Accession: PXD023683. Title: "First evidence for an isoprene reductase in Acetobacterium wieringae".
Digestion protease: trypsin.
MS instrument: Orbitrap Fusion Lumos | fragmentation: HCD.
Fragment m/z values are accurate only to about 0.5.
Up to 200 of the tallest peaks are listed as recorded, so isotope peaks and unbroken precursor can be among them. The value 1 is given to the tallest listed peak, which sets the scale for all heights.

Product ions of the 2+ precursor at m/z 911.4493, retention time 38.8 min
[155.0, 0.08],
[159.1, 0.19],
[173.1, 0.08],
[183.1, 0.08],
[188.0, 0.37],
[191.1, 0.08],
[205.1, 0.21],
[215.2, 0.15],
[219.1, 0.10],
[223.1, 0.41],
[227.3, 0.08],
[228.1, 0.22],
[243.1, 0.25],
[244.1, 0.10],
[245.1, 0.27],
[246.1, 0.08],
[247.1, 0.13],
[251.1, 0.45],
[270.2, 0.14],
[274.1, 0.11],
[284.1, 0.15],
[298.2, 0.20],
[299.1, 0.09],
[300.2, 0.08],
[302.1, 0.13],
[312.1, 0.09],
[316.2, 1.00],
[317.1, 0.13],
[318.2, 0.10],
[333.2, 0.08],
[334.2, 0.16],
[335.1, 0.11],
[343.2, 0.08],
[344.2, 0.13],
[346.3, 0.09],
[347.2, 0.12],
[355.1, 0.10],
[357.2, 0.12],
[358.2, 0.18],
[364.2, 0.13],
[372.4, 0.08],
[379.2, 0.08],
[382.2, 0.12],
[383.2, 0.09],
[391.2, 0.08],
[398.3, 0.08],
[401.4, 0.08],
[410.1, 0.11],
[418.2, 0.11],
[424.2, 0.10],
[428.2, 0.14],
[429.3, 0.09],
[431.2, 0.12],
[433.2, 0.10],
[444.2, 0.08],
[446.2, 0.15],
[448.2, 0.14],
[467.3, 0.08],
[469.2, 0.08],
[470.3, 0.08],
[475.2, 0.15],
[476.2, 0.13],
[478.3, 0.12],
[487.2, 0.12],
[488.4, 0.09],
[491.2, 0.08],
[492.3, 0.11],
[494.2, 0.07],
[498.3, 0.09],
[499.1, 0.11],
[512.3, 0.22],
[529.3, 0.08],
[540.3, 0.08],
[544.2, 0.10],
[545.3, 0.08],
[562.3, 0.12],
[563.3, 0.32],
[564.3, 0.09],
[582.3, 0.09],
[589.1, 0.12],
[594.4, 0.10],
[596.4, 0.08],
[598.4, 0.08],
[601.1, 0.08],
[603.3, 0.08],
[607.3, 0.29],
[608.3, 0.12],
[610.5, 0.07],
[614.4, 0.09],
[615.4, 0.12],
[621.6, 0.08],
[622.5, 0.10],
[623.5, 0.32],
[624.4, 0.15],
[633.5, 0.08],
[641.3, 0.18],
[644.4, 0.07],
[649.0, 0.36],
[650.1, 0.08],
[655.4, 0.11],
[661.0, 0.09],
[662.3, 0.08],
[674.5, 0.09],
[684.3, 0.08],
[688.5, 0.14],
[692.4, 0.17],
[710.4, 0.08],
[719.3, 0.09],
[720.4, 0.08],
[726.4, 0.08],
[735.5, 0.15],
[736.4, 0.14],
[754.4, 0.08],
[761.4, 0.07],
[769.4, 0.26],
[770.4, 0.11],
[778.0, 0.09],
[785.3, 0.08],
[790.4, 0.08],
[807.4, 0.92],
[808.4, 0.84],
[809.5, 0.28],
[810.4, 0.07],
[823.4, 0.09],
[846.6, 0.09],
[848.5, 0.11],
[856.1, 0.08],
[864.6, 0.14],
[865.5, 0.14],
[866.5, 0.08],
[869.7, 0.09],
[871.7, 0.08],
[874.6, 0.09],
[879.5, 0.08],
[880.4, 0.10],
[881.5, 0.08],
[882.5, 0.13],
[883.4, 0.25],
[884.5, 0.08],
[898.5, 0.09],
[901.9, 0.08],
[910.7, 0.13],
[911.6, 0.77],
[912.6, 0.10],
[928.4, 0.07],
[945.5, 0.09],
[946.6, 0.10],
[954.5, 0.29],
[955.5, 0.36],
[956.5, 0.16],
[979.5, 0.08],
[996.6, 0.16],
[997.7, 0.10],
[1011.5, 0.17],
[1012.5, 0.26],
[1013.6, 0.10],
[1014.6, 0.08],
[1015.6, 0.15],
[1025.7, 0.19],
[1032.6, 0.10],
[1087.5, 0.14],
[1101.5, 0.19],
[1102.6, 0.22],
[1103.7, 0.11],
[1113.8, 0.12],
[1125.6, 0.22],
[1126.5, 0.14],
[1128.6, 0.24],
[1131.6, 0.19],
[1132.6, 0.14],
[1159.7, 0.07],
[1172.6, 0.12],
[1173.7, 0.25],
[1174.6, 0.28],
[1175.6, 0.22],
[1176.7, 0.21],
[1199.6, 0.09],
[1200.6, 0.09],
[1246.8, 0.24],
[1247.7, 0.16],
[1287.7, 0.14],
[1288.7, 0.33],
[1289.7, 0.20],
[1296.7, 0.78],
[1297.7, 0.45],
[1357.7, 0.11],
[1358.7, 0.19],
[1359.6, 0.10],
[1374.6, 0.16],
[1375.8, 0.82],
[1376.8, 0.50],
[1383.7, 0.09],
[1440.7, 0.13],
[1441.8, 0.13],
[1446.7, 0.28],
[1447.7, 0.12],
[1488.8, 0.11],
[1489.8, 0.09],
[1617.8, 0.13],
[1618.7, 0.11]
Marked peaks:
205.1	y1
334.2	y2
790.4	y6
1087.5	y9
251.1	b2
364.2	b3
478.3	b4
607.3	b5
735.5	b6
945.5	b8
1032.6	b9
1131.6	b10
1246.8	b11
1375.8	b12
1488.8	b13
1617.8	b14
316.2	y2-H2O
346.3	b3-H2O
928.4	b8-NH3
1015.6	b9-NH3
1357.7	b12-H2O
1358.7	b12-NH3
223.1	a2
159.1	immonium W
608.3	b5 M+1
1132.6	b10 M+1
1247.7	b11 M+1
1359.6	b12-NH3 M+1
1376.8	b12 M+1
1489.8	b13 M+1
1618.7	b14 M+1
Possible sequences:
* SYLNEKPLSVDEIEW 99%
Theoretical neutral mass: 1820.8832 Da | Matched intensity: 22% | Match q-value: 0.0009 | Stretches of unproven order: S1-Y2, P7-L8